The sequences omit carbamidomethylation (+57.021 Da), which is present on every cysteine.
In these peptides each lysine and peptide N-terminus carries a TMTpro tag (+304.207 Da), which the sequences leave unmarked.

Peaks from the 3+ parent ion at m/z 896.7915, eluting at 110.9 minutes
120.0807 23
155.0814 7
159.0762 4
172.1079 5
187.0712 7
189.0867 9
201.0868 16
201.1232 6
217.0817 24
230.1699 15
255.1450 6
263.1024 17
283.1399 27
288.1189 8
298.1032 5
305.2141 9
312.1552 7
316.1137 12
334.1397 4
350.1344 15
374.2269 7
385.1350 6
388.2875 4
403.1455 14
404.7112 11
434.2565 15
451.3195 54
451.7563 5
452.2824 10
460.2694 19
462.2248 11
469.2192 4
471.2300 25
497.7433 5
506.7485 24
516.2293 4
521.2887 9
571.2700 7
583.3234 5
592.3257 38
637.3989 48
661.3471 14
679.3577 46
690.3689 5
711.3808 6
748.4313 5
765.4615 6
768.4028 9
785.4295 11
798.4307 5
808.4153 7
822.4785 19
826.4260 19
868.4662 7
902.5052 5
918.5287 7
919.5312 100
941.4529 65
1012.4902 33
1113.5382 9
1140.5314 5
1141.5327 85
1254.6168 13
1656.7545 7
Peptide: ESASFDAEISEADIPGQWK, probability 99%
Calculated mass: 2687.3576 Da
Error: -1.8 ppm
Explained intensity: 81%
Backbone bonds with an ion: 15 of 18
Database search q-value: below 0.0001
From protein: Titin (TTN, Q8WZ42)
Measured neutral mass: 2687.353 Da
Stretches of unproven order: S10-D13
Fragment assignments: {"y1 +K": 451.3195, "y2 +W": 637.3989, "y3 +Q": 765.4615, "y4 +G": 822.4785, "y5 +P": 919.5312, "y5++": 460.2694, "b1 +E": 434.2565, "b2 +S": 521.2887, "b3 +A": 592.3257, "b4 +S": 679.3577, "b5 +F": 826.4260, "b6 +D": 941.4529, "b7 +A": 1012.4902, "b8 +E": 1141.5327, "b9 +I": 1254.6168, "b13": 1656.7545, "y3-NH3": 748.4313, "y5-NH3": 902.5052, "y5-NH3++": 451.7563, "b4-H2O": 661.3471, "b5-H2O": 808.4153, "a5": 798.4307, "a8": 1113.5382, "internal-PG": 155.0814, "internal-SA": 159.0762, "internal-DA": 187.0712, "internal-SE-CO": 189.0867, "internal-AE": 201.0868, "internal-IS": 201.1232, "internal-SE": 217.0817, "internal-FD": 263.1024, "internal-PGQ": 283.1399, "internal-SEA": 288.1189, "internal-DAE-H2O": 298.1032, "internal-DAE": 316.1137, "internal-FDA": 334.1397, "internal-SFD": 350.1344, "internal-SEAD": 403.1455, "internal-PGQW": 469.2192, "imm F": 120.0807, "tag ion": 305.2141}

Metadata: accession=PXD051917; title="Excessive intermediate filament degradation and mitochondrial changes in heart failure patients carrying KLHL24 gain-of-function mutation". The sample originates from Homo sapiens. The sample was digested using trypsin. Instrument: Orbitrap Exploris 480, HCD.